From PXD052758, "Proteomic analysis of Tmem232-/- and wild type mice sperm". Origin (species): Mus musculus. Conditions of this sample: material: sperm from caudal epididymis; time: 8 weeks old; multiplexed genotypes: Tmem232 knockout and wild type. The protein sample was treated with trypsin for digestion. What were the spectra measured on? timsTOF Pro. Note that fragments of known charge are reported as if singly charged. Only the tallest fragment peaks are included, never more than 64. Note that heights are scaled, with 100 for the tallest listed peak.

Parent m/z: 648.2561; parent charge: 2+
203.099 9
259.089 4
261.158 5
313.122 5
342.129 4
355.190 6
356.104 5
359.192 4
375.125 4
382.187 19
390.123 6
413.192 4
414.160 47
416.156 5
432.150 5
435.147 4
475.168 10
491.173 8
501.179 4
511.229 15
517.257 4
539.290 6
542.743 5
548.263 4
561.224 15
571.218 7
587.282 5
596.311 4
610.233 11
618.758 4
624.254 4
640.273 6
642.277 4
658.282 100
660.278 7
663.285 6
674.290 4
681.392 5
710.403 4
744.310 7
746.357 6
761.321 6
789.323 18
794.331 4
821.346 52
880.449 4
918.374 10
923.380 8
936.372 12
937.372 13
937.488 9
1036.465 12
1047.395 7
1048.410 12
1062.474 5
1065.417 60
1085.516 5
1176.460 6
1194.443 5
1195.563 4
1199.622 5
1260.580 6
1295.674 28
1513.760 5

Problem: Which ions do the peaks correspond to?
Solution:
y5	658.28
y8	1065.42
y6	821.35
y3	414.16
internal-PFH	382.19
internal-PFHE	511.23
y4	561.22
y7 iso1	937.37
y7	936.37
b4	475.17
y7-H2O	918.37
a2	203.10
y8-H2O	1047.40
y9-H2O	1176.46
y5-H2O	640.27
y9	1194.44
y2-H2O	259.09
b3-H2O	342.13

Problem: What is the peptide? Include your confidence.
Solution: TEEDYPFHEE 99%